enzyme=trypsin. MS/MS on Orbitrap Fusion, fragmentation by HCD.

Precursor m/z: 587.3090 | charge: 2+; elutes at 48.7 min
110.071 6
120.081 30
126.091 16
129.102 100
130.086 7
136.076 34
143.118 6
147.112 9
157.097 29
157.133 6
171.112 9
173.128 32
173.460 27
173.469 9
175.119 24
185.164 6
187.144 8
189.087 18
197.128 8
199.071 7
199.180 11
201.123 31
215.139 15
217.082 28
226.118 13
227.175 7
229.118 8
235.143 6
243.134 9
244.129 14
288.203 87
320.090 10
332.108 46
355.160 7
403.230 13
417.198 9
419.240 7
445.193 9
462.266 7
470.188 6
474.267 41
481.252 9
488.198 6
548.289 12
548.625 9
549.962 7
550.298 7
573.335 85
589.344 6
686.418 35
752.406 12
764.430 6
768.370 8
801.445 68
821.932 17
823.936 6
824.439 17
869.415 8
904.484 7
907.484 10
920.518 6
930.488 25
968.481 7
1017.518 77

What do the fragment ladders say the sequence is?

Precursor at m/z 587.3090 and 2+, hence neutral mass 1172.603 Da.

The y ladder begins at 19.018 (water plus a proton) and is read from the C-terminus:
y1 175.119: +156.101 = R
y2 288.203: +113.084 = L/I
y3 403.230: +115.027 = D
y4 474.267: +71.037 = A
y5 573.335: +99.068 = V
y6 686.418: +113.083 = L/I
y7 801.445: +115.027 = D
y8 930.488: +129.043 = E
y9 1017.518: +87.030 = S
MH+ minus the last y ion: 156.09 = maybe R, or G + V; order not shown

Here is the b series, read from the N-terminus and starting from a proton (1.007):
b(n) 157.097: +156.090 = maybe R, or G + V; order not shown
b(n) 244.129: +87.032 = S
b(n) 488.198: +244.069 = maybe D + E, or M(+15.99) + P; order not shown

The steps fix <156.090>SEDLVADLR, where a mass stands for residues that they leave open. L is written for L/I.

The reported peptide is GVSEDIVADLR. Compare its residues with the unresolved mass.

156.090: GV, 156.090 by calculation
Whole peptide: calculated 1172.604 Da, measured 1172.603.

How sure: 0.99
Ion assignments:
175.119 → y1
288.203 → y2
403.230 → y3
474.267 → y4
573.335 → y5
686.418 → y6
801.445 → y7
930.488 → y8
1017.518 → y9
157.097 → b2
244.129 → b3
488.198 → b5
226.118 → b3-H2O
355.160 → b4-H2O
470.188 → b5-H2O
129.102 → a2
143.118 → internal-VA-CO
171.112 → internal-VA
189.087 → internal-SE-CO
199.071 → internal-SE-H2O
201.123 → internal-DI-CO
217.082 → internal-SE
229.118 → internal-DI
332.108 → internal-SED
445.193 → internal-SEDI